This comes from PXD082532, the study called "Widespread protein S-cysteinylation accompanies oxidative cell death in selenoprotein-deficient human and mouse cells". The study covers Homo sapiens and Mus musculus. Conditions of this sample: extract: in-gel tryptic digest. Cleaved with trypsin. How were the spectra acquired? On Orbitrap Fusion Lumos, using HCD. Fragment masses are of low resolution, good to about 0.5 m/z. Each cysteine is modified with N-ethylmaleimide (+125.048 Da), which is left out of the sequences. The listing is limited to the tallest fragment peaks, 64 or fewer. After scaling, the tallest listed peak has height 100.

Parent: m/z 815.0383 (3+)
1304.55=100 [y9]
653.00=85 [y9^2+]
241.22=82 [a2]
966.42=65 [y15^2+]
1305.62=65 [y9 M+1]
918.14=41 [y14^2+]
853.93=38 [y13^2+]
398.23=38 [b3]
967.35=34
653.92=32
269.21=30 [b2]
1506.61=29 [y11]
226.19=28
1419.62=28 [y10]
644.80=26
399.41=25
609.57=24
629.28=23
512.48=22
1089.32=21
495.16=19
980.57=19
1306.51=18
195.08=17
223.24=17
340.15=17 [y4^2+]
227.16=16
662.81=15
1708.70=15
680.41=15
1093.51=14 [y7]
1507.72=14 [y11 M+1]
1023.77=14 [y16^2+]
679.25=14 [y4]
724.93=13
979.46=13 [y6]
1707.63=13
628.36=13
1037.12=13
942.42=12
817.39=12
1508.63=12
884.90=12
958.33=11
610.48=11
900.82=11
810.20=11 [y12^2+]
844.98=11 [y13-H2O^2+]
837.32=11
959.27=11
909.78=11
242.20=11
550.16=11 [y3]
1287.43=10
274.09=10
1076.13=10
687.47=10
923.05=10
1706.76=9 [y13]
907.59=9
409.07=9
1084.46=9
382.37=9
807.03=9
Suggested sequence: (ac)-ILENPQSLSDPNNYHEFCR, more likely than not